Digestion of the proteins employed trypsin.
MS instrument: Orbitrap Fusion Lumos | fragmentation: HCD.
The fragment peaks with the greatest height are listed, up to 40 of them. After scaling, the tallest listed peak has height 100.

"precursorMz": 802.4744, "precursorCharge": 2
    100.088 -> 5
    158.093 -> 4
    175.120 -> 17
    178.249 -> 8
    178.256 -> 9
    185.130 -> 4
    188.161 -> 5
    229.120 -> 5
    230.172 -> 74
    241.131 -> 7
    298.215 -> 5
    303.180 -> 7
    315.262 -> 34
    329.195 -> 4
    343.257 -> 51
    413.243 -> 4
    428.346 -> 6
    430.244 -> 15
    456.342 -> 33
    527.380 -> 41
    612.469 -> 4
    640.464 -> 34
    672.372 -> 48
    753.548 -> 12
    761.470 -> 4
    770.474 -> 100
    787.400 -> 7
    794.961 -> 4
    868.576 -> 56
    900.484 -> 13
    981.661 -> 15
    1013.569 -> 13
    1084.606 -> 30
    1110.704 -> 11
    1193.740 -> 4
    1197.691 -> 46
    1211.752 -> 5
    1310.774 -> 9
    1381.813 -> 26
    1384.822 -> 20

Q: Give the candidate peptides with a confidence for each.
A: [+229.1629]-IIAILDLETAM[+15.9949]R - confident, 99%

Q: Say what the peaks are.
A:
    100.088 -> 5 ?
    158.093 -> 4 y(1)-NH3
    175.120 -> 17 y(1)
    178.249 -> 8 ?
    178.256 -> 9 ?
    185.130 -> 4 IA internal
    188.161 -> 5 ?
    229.120 -> 5 LD internal
    230.172 -> 74 tag ion
    241.131 -> 7 ?
    298.215 -> 5 IAI internal
    303.180 -> 7 ?
    315.262 -> 34 a(1)
    329.195 -> 4 y(3)-CH4SO
    343.257 -> 51 b(1)
    413.243 -> 4 AILD internal
    428.346 -> 6 a(2)
    430.244 -> 15 y(4)-CH4SO
    456.342 -> 33 b(2)
    527.380 -> 41 b(3)
    612.469 -> 4 a(4)
    640.464 -> 34 b(4)
    672.372 -> 48 y(6)-CH4SO
    753.548 -> 12 b(5)
    761.470 -> 4 ?
    770.474 -> 100 precursor-CH4SO^2+
    787.400 -> 7 y(7)-CH4SO
    794.961 -> 4 ?
    868.576 -> 56 b(6)
    900.484 -> 13 y(8)-CH4SO
    981.661 -> 15 b(7)
    1013.569 -> 13 y(9)-CH4SO
    1084.606 -> 30 y(10)-CH4SO
    1110.704 -> 11 b(8)
    1193.740 -> 4 b(9)-H2O
    1197.691 -> 46 y(11)-CH4SO
    1211.752 -> 5 b(9)
    1310.774 -> 9 ?
    1381.813 -> 26 ?
    1384.822 -> 20 ?

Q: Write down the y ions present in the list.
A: y1.